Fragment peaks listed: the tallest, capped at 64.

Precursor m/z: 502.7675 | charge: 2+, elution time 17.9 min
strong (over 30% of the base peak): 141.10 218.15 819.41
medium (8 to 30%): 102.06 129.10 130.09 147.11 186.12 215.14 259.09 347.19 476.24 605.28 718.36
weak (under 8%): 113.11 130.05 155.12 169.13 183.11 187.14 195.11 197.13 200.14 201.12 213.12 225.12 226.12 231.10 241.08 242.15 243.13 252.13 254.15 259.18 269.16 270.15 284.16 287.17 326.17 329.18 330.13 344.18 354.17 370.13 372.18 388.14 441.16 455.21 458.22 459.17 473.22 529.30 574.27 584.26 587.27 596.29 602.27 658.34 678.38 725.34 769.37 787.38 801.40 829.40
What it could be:
1. [Carbamidomethyl]-KTLEEEAK - very likely
Monoisotopic mass: 1003.5186 Da
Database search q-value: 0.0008
Precursor neutral mass: 1003.520 Da
Residues the ladder does not order: none
Identified fragments:
immonium E	102.06
y1-H2O+	129.10
y1-NH3+	130.09
y1+	147.11
b1+	186.12
internal TL-CO	187.14
internal TL-H2O	197.13
y2-H2O+	200.14
y2-NH3+	201.12
internal TL	215.14
y2+	218.15
internal LE-H2O	225.12
internal EE-CO	231.10
internal EE-H2O	241.08
internal LE	243.13
internal EE	259.09
a2+	259.18
b2-H2O+	269.16
b2-NH3+	270.15
b2+	287.17
internal TLE-H2O	326.17
y3-H2O+	329.18
internal EEA	330.13
internal TLE	344.18
y3+	347.19
internal LEE-H2O	354.17
internal EEE-H2O	370.13
internal LEE	372.18
internal EEE	388.14
y4-H2O+	458.22
internal EEEA	459.17
internal TLEE	473.22
y4+	476.24
b4+	529.30
y5-H2O+	587.27
y5+	605.28
b5+	658.34
y6+	718.36
b6-H2O+	769.37
b6+	787.38
y7-H2O+	801.40
y7+	819.41

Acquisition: The sample was obtained from Homo sapiens. Anti-HA or IgG immunoprecipitates digested to peptides; Easy-nLC 1000 C18 nanoLC, 195 min acetonitrile gradient; LTQ Orbitrap Elite positive mode, data-dependent top-10 HCD MS/MS. Sample conditions: strain: Ishikawa; material: cells; treatment: anti-HA immunoprecipitation. Peptides were generated by digestion with trypsin. Fragment spectra were generated by HCD and measured on LTQ Orbitrap Elite.